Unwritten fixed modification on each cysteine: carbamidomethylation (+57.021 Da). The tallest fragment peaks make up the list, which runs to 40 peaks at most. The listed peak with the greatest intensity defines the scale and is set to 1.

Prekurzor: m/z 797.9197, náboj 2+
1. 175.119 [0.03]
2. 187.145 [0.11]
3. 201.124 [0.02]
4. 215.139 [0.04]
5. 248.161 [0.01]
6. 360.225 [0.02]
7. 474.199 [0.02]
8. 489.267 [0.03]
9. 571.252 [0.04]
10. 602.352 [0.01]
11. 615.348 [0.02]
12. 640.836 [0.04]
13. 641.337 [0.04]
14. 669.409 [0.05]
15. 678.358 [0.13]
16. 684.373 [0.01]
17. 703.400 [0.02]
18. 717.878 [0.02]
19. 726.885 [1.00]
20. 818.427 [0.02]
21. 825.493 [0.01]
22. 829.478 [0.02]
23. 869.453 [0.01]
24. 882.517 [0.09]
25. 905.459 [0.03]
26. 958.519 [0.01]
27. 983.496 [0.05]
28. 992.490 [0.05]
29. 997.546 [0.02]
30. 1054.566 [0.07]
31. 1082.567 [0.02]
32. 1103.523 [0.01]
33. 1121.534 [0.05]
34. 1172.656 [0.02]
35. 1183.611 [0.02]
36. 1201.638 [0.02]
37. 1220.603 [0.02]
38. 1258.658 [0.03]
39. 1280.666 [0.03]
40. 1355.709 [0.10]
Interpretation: AAPPGFGDGGVGPLAGVR
Confidence: very high
PTMs: none; Molecular formula: C71H111N21O21; Error: -0.9 ppm; Share of listed intensity explained: 69%; Backbone bonds with an ion: 10 of 17; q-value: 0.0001; Measured neutral mass: 1593.825 Da; Order not fixed by the main ion series: G10-V11, G12-V17
Identified fragments:
1. 175.119 [0.03] y1
2. 187.145 [0.11] ?
3. 201.124 [0.02] ?
4. 215.139 [0.04] ?
5. 248.161 [0.01] ?
6. 360.225 [0.02] ?
7. 474.199 [0.02] internal PGFGD
8. 489.267 [0.03] ?
9. 571.252 [0.04] internal PPGFGD
10. 602.352 [0.01] ?
11. 615.348 [0.02] ?
12. 640.836 [0.04] ?
13. 641.337 [0.04] ?
14. 669.409 [0.05] y7
15. 678.358 [0.13] y15++
16. 684.373 [0.01] ?
17. 703.400 [0.02] ?
18. 717.878 [0.02] y16-H2O++
19. 726.885 [1.00] y16++
20. 818.427 [0.02] ?
21. 825.493 [0.01] y9
22. 829.478 [0.02] ?
23. 869.453 [0.01] ?
24. 882.517 [0.09] y10
25. 905.459 [0.03] ?
26. 958.519 [0.01] ?
27. 983.496 [0.05] ?
28. 992.490 [0.05] ?
29. 997.546 [0.02] y11
30. 1054.566 [0.07] y12
31. 1082.567 [0.02] ?
32. 1103.523 [0.01] ?
33. 1121.534 [0.05] ?
34. 1172.656 [0.02] ?
35. 1183.611 [0.02] ?
36. 1201.638 [0.02] y13
37. 1220.603 [0.02] ?
38. 1258.658 [0.03] y14
39. 1280.666 [0.03] ?
40. 1355.709 [0.10] y15

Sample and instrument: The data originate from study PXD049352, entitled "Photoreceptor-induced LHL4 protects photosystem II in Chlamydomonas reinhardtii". The sample analysed here came from Chlamydomonas reinhardtii. Digested with trypsin. Mass spectrometer used: Orbitrap Exploris 480.